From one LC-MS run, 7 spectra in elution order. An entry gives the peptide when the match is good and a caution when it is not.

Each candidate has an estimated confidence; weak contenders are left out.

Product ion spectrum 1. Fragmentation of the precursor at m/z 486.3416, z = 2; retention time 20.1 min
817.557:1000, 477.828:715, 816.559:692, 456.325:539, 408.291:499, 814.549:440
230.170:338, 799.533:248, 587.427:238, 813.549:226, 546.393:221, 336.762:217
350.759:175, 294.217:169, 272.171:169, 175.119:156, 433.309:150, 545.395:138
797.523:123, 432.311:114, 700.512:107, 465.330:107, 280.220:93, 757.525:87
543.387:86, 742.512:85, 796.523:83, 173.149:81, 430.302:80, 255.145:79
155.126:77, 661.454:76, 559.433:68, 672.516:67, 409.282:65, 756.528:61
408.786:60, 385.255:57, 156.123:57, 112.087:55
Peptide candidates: no peptide assigned

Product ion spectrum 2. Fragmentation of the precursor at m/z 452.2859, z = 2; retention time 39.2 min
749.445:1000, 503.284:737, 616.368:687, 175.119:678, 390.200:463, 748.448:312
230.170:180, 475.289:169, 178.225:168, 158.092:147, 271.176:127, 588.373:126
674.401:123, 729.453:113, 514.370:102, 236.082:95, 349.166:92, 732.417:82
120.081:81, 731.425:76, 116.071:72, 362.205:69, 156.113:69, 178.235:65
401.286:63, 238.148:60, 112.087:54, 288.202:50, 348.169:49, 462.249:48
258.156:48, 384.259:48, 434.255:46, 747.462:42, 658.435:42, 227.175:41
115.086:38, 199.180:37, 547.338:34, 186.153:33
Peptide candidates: not identified

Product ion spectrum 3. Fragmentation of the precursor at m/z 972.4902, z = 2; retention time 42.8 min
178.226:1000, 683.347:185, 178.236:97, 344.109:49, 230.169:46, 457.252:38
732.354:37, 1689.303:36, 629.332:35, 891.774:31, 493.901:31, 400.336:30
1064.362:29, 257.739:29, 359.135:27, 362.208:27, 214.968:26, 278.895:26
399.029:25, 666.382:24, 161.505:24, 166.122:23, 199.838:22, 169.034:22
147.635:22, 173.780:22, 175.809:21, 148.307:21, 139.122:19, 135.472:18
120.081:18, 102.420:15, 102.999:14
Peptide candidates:
  [TMT6plex]-NVC[Carbamidomethyl]EILTSDPEGGPAR (tentative)
Fragment assignments: cleaved tag (230.17); y5 (457.25); y7 (683.35); b4 (732.35)

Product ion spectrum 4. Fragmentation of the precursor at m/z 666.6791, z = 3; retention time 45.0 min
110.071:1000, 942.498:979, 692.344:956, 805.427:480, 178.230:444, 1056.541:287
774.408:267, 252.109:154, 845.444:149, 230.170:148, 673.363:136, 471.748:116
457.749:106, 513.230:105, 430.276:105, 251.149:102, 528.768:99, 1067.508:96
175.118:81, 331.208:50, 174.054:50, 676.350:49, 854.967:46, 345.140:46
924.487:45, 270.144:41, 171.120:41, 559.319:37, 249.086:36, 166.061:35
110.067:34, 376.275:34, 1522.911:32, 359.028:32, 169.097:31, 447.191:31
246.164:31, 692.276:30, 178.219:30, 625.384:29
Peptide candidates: unknown

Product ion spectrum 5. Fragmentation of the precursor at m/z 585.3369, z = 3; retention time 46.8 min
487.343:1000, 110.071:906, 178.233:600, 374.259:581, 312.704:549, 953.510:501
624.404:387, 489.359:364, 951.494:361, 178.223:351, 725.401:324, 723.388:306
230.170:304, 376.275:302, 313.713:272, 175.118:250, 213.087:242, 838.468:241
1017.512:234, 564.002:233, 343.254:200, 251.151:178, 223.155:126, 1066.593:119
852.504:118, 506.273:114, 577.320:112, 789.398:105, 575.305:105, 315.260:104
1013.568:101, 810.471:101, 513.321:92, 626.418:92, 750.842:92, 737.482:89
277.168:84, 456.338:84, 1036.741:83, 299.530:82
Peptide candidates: no peptide assigned

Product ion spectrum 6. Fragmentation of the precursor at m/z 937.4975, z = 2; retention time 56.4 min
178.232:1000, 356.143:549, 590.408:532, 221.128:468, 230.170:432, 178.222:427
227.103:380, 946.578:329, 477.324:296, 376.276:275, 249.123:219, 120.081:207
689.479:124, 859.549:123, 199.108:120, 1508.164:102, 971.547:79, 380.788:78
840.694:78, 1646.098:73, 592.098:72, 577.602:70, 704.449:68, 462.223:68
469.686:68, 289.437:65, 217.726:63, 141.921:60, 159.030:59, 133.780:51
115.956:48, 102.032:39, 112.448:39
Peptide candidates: unknown

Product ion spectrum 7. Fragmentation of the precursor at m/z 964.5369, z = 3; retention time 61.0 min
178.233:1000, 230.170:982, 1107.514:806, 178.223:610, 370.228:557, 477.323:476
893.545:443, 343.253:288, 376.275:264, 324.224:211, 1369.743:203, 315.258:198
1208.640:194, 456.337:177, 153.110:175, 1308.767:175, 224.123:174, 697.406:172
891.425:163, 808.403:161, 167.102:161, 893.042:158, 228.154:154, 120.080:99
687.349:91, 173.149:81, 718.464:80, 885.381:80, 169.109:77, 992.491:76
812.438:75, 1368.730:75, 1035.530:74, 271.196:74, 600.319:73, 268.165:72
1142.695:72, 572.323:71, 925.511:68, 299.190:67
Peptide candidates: unassigned

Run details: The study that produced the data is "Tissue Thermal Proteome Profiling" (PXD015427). Taxonomy: Rattus norvegicus. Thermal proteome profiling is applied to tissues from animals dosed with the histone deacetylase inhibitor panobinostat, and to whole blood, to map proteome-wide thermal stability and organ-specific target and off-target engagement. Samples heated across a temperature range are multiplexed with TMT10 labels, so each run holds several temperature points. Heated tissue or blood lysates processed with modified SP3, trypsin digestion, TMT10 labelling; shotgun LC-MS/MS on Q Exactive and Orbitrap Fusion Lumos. The protease used was trypsin. Dissociation method: HCD.